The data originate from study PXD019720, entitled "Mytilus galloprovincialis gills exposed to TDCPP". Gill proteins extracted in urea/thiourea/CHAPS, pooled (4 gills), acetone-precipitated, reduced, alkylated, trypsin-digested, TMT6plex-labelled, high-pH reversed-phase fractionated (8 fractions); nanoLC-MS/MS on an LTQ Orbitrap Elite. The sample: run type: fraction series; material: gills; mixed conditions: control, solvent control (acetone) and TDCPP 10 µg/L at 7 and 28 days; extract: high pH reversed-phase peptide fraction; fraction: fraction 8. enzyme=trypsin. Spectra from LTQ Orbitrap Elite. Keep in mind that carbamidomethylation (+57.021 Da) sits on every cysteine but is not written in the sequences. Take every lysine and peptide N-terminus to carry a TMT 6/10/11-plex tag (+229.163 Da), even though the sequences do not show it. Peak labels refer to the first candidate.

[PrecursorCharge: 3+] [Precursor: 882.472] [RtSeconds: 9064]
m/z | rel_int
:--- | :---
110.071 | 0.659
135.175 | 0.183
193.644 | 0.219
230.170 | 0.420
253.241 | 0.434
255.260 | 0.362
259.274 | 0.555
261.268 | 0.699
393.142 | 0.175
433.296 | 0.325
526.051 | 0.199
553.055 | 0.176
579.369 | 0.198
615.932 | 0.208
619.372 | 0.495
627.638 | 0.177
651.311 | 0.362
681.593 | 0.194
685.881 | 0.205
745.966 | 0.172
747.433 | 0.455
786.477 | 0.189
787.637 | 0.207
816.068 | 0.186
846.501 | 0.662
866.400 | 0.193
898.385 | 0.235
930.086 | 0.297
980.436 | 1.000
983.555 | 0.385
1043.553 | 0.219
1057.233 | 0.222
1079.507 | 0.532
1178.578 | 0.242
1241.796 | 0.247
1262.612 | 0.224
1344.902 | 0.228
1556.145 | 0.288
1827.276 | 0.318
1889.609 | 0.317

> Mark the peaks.
m/z 433.296: y2 +GK
m/z 619.372: y3 +W
m/z 747.433: y4 +Q
m/z 846.501: y5 +V
m/z 983.555: y6 +H
m/z 651.311: b3 +CNF
m/z 866.400: b5 +TN
m/z 980.436: b6 +N
m/z 1079.507: b7 +V
m/z 1178.578: b8 +V
m/z 1262.612: b9-NH3
m/z 110.071: immonium H
m/z 230.170: intact tag

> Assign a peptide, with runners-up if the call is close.
1. CNFTNNVVTVGNIHVQWGK (prob. 99%)